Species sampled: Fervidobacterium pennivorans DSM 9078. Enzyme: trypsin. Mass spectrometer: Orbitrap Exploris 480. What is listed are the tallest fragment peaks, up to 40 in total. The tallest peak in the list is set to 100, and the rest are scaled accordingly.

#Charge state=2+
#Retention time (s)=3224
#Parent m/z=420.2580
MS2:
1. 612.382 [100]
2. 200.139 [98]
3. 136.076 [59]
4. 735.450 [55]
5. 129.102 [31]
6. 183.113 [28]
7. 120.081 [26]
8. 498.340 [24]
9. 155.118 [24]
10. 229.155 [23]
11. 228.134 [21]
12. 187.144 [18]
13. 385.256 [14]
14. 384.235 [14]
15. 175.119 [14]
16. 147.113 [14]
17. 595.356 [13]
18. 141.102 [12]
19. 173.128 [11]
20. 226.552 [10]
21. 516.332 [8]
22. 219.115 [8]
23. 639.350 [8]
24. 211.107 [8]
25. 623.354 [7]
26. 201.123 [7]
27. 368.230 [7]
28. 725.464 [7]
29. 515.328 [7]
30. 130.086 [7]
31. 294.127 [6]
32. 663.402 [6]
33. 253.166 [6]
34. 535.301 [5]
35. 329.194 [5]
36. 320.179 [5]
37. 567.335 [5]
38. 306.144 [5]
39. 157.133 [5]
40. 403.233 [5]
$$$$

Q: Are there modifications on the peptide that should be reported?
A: No, there is none to report.

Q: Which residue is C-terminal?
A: Leucine or isoleucine, L/I.

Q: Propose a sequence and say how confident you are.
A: NLNLRPL
Assignment confidence: almost certain
Lower-ranked matches: nothing close

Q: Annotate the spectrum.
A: 612.382 -> y5, 200.139 -> a2, 498.340 -> y4, 229.155 -> y2, 228.134 -> b2, 385.256 -> y3, 384.235 -> NLR internal, 595.356 -> y5-NH3, 211.107 -> b2-NH3, 368.230 -> y3-NH3, 725.464 -> y6